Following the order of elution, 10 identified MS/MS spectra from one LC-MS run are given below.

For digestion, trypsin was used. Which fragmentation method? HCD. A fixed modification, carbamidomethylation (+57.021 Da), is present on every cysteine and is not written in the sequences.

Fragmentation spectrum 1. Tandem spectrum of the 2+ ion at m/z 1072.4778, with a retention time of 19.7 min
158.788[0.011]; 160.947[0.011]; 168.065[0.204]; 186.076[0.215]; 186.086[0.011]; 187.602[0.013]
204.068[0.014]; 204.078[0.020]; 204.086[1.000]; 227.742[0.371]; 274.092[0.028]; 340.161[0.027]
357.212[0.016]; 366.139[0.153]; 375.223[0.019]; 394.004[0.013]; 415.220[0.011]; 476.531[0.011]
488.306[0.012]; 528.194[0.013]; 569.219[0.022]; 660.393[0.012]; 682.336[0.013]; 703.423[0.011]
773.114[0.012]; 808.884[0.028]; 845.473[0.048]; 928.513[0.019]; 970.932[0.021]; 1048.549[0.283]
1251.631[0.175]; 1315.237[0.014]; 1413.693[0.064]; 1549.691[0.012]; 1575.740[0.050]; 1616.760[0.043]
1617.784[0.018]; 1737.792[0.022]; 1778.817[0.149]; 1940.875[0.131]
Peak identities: 375.223 = y3; 488.306 = y4; 660.393 = y6; 186.086 = b2; 357.212 = y3-H2O; 340.161 = b4-H2O; 682.336 = b7-NH3; 168.065 = oxonium HexNAc-2H2O; 186.076 = oxonium HexNAc-H2O; 204.086 = oxonium HexNAc; 366.139 = oxonium HexHexNAc; 528.194 = oxonium Hex2HexNAc; 845.473 = Y0; 1048.549 = Y1; 1251.631 = Y2; 1413.693 = Y3; 1575.740 = Y4; 1737.792 = Y5; 415.220 = int ATIE
Call: AN[Glycan:HexNAc4Hex3]ATIEVK
Est. probability: 0.90
Runners-up: -
Chemical formula: C86H146N14O48
Share of listed intensity explained: 71%
Residues the ladder does not order: A1-N2, A3-T4, E6-K8

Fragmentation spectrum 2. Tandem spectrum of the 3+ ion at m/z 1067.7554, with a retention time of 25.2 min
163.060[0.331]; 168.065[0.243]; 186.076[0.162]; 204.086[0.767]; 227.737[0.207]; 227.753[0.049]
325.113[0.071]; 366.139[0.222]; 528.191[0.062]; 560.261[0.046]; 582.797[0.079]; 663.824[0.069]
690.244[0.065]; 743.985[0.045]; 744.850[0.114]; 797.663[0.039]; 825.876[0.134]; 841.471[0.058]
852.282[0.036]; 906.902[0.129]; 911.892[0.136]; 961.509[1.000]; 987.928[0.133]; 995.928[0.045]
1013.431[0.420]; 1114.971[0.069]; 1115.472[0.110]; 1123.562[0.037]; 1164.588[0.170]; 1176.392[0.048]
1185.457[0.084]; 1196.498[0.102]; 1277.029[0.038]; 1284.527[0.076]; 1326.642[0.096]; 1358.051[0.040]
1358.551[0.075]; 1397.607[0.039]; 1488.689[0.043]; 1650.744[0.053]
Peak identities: 560.261 = y5; 1185.457 = y10; 1284.527 = y11; 1397.607 = y12; 168.065 = oxonium HexNAc-2H2O; 186.076 = oxonium HexNAc-H2O; 204.086 = oxonium HexNAc; 366.139 = oxonium HexHexNAc; 528.191 = oxonium Hex2HexNAc; 797.663 = Y3+++; 911.892 = Y0++; 1013.431 = Y1++; 1114.971 = Y2++; 1277.029 = Y4++; 1358.051 = Y5++; 1115.472 = Y2++ iso1; 1358.551 = Y5++ iso1
Call: NSSHLVCSACFGPCAR plus an N-glycan near 1378 Da; its composition is open
Est. probability: 0.90
Runners-up: -

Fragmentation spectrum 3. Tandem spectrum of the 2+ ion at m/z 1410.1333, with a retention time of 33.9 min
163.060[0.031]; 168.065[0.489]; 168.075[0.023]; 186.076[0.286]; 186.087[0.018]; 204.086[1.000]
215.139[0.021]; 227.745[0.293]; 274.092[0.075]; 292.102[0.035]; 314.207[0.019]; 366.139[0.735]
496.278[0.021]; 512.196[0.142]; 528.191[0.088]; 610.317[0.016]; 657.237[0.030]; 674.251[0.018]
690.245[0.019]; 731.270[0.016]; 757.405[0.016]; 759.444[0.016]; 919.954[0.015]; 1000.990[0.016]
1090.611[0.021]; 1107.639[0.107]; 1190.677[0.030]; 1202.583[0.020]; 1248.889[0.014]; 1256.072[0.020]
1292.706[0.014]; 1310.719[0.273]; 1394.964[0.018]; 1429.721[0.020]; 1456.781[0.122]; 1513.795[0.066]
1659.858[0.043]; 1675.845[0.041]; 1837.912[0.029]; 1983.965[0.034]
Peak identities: 496.278 = y4; 610.317 = y5; 314.207 = b3; 759.444 = b7; 168.065 = oxonium HexNAc-2H2O; 186.076 = oxonium HexNAc-H2O; 204.086 = oxonium HexNAc; 366.139 = oxonium HexHexNAc; 512.196 = oxonium HexHexNAcFuc; 528.191 = oxonium Hex2HexNAc; 757.405 = Y2++; 1107.639 = Y0; 1310.719 = Y1; 1456.781 = Y1+Fuc; 1513.795 = Y2; 1659.858 = Y2+Fuc; 1675.845 = Y3; 1837.912 = Y4; 186.087 = int AN; 215.139 = int LT
Call: VLTLANFTTK, glycosylated (about 1712 Da of glycan, composition uncertain)
Est. probability: 0.90
Runners-up: -

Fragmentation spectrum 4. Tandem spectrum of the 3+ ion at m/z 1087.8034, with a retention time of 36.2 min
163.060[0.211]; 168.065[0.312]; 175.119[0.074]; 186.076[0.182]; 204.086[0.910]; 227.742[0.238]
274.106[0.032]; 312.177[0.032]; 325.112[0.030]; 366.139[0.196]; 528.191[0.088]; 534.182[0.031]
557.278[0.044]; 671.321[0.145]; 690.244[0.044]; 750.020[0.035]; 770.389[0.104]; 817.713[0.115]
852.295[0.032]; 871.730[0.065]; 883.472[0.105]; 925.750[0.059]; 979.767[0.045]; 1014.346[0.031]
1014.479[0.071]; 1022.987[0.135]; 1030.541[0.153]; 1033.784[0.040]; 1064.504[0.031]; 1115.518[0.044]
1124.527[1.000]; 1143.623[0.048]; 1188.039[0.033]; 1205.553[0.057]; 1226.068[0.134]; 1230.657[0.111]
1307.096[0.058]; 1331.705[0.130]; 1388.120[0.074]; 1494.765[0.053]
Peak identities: 175.119 = y1; 312.177 = y2; 557.278 = y5; 671.321 = y6; 770.389 = y7; 883.472 = y8; 1030.541 = y9; 1143.623 = y10; 1230.657 = y11; 1331.705 = y12; 1494.765 = y13; 274.106 = b3; 534.182 = b5-NH3; 168.065 = oxonium HexNAc-2H2O; 186.076 = oxonium HexNAc-H2O; 204.086 = oxonium HexNAc; 366.139 = oxonium HexHexNAc; 528.191 = oxonium Hex2HexNAc; 750.020 = Y1+++; 817.713 = Y2+++; 871.730 = Y3+++; 925.750 = Y4+++; 979.767 = Y5+++; 1022.987 = Y0++; 1124.527 = Y1++; 1226.068 = Y2++; 1307.096 = Y3++; 1388.120 = Y4++
Call: DGTYNYTSLFLVNSSAHR with an N-glycan of composition HexNAc2Hex5 (+1216.423 Da); the site is not settled
Est. probability: 0.90
Runners-up: -

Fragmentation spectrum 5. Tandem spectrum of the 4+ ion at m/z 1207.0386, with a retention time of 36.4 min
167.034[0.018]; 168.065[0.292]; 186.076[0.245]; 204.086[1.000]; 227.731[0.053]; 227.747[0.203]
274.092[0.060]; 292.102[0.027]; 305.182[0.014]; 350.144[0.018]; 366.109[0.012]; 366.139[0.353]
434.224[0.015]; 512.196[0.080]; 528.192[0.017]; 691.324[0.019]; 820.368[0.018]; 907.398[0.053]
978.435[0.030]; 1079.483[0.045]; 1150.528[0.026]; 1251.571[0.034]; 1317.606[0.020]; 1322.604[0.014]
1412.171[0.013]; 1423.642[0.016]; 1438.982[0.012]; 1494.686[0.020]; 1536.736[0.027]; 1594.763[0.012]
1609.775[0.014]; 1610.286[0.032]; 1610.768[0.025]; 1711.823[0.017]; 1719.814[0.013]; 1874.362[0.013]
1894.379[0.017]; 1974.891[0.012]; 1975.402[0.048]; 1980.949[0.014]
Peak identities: 305.182 = y3; 434.224 = y4; 691.324 = y6; 820.368 = y7; 907.398 = y8; 978.435 = y9; 1079.483 = y10; 1150.528 = y11; 1251.571 = y12; 1322.604 = y13; 1423.642 = y14; 1494.686 = y15; 168.065 = oxonium HexNAc-2H2O; 186.076 = oxonium HexNAc-H2O; 204.086 = oxonium HexNAc; 366.139 = oxonium HexHexNAc; 512.196 = oxonium HexHexNAcFuc; 528.192 = oxonium Hex2HexNAc; 1536.736 = Y1++; 1609.775 = Y1+Fuc++; 1610.286 = Y1+Fuc++ iso1
Call: LHPNVTLDGESLVATATATASEEQEGTK plus an N-glycan near 1956 Da; its composition is open
Est. probability: 0.90
Runners-up: -

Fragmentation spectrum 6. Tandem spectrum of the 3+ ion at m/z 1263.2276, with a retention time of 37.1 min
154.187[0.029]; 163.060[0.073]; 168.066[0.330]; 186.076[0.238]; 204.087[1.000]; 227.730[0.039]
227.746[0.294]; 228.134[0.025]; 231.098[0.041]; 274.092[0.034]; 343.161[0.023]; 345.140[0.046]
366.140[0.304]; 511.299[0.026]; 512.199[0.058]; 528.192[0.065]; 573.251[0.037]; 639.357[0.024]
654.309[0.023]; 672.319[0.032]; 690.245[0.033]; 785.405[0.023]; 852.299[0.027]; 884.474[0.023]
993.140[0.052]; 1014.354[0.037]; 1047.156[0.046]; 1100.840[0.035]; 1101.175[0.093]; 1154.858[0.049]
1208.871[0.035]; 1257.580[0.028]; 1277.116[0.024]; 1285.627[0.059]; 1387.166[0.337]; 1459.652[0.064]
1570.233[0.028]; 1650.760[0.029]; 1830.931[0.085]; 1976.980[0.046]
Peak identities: 511.299 = y4; 639.357 = y5; 1257.580 = y10; 1459.652 = y12; 231.098 = b2; 345.140 = b3; 573.251 = b5; 672.319 = b6; 785.405 = b7; 884.474 = b8; 654.309 = b6-H2O; 168.066 = oxonium HexNAc-2H2O; 186.076 = oxonium HexNAc-H2O; 204.087 = oxonium HexNAc; 366.140 = oxonium HexHexNAc; 528.192 = oxonium Hex2HexNAc; 1100.840 = Y4+++; 1154.858 = Y5+++; 1285.627 = Y0++; 1387.166 = Y1++; 1650.760 = Y4++; 228.134 = int NL; 343.161 = int NLD; 1101.175 = Y4+++ iso1
Call: TENLDVIVNISDTESWDQHVQK, glycosylated (about 1216 Da of glycan, composition uncertain), taking the precursor as the M+1 isotope peak
Est. probability: 0.90
Runners-up: -

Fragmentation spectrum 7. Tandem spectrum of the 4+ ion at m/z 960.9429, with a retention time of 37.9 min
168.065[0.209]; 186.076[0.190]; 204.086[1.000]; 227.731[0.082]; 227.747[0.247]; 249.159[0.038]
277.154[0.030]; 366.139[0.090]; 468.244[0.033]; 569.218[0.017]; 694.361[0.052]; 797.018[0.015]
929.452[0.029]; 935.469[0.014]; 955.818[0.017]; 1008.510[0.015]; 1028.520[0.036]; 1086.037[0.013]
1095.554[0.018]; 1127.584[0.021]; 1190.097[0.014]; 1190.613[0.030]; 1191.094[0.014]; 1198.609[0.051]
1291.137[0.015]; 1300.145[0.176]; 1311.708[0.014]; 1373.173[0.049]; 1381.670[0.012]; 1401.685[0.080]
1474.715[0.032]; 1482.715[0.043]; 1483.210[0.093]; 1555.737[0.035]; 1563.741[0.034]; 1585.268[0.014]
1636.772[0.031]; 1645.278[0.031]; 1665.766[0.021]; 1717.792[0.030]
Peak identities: 468.244 = y4; 277.154 = b2; 929.452 = b7; 1028.520 = b8; 1127.584 = b9; 1311.708 = b11; 249.159 = a2; 168.065 = oxonium HexNAc-2H2O; 186.076 = oxonium HexNAc-H2O; 204.086 = oxonium HexNAc; 366.139 = oxonium HexHexNAc; 1300.145 = Y1++; 1373.173 = Y1+Fuc++; 1401.685 = Y2++; 1474.715 = Y2+Fuc++; 1482.715 = Y3++; 1563.741 = Y4++; 1483.210 = Y3++ iso1
Call: YIITWDHVVALSN[Glycan:HexNAc4Hex3Fuc1]ESTVTGYK
Est. probability: 0.90
Runners-up: -
Chemical formula: C166H258N30O73
Share of listed intensity explained: 74%
Residues the ladder does not order: Y1-I2, I3-H7, A10-L11, S12-V17, T18-K21

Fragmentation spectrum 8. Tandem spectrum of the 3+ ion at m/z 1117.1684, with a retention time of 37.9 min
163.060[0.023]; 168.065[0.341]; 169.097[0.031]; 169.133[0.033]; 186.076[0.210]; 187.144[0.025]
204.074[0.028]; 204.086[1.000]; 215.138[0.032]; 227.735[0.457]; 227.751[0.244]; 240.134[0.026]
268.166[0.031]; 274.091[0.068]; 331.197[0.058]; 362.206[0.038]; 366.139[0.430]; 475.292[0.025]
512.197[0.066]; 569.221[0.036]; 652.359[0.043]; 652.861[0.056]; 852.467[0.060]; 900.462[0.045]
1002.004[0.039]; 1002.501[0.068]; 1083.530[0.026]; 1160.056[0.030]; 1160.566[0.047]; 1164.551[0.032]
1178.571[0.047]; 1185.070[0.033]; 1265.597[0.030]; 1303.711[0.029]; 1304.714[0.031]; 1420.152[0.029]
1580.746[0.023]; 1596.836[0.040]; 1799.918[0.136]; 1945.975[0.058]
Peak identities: 331.197 = y3; 215.138 = b2; 362.206 = b3; 475.292 = b4; 187.144 = a2; 168.065 = oxonium HexNAc-2H2O; 186.076 = oxonium HexNAc-H2O; 204.086 = oxonium HexNAc; 366.139 = oxonium HexHexNAc; 512.197 = oxonium HexHexNAcFuc; 900.462 = Y1++; 1002.004 = Y2++; 1596.836 = Y0; 1799.918 = Y1; 1945.975 = Y1+Fuc; 1002.501 = Y2++ iso1
Call: TLFLFPNQTGFPSK, glycosylated (about 1753 Da of glycan, composition uncertain)
Est. probability: 0.90
Runners-up: -

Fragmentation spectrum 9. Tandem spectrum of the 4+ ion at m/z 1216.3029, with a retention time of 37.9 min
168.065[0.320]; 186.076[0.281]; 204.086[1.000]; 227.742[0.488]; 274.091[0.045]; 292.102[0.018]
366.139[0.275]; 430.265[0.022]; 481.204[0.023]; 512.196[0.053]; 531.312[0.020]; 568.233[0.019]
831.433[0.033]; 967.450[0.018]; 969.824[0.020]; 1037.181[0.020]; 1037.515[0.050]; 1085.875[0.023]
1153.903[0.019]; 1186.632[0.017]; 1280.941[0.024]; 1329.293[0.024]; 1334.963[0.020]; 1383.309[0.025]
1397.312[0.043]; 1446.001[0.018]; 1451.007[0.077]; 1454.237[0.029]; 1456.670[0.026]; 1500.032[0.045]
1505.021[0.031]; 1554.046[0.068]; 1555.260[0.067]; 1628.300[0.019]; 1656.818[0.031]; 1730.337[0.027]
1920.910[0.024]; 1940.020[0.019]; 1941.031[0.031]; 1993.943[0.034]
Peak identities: 430.265 = y4; 531.312 = y5; 831.433 = y7; 1186.632 = y10; 1940.020 = y17; 481.204 = b4; 568.233 = b5; 967.450 = b9; 168.065 = oxonium HexNAc-2H2O; 186.076 = oxonium HexNAc-H2O; 204.086 = oxonium HexNAc; 366.139 = oxonium HexHexNAc; 512.196 = oxonium HexHexNAcFuc; 1037.181 = Y1+++; 1085.875 = Y1+Fuc+++; 1555.260 = Y1++; 1628.300 = Y1+Fuc++; 1656.818 = Y2++; 1037.515 = Y1+++ iso1; 1941.031 = y17 iso1
Call: VDHESLNATPQVAMQVLEIHYTPSVK, glycosylated (about 1956 Da of glycan, composition uncertain)
Est. probability: 0.90
Runners-up: -

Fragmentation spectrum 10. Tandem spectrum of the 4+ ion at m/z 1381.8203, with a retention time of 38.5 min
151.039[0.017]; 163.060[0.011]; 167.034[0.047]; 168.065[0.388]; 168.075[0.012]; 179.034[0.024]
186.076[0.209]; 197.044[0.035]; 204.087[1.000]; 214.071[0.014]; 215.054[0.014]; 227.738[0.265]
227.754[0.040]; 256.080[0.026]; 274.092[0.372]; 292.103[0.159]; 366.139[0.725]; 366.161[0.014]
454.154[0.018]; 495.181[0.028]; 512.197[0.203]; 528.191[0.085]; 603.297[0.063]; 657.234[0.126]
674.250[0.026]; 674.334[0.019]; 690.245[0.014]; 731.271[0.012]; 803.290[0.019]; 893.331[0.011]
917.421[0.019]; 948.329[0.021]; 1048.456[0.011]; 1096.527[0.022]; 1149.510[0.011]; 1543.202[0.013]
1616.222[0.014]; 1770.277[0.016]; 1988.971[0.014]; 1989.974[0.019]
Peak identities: 603.297 = y5; 674.334 = y6; 917.421 = y8; 1048.456 = y9; 1149.510 = y10; 168.065 = oxonium HexNAc-2H2O; 186.076 = oxonium HexNAc-H2O; 204.087 = oxonium HexNAc; 274.092 = oxonium NeuAc-H2O; 292.103 = oxonium NeuAc; 366.139 = oxonium HexHexNAc; 512.197 = oxonium HexHexNAcFuc; 528.191 = oxonium Hex2HexNAc; 657.234 = oxonium HexHexNAcNeuAc; 1096.527 = Y1++; 1988.971 = Y0; 1989.974 = Y0 iso1
Call: AVISLLN[Glycan:HexNAc6Hex8Fuc1NeuAc3]ETMNEAPEETK isolated at M+1
Est. probability: 0.90
Runners-up: -
Chemical formula: C219H360N30O130S
Share of listed intensity explained: 83%
Residues the ladder does not order: A1-E8, N11-E12, P14-K18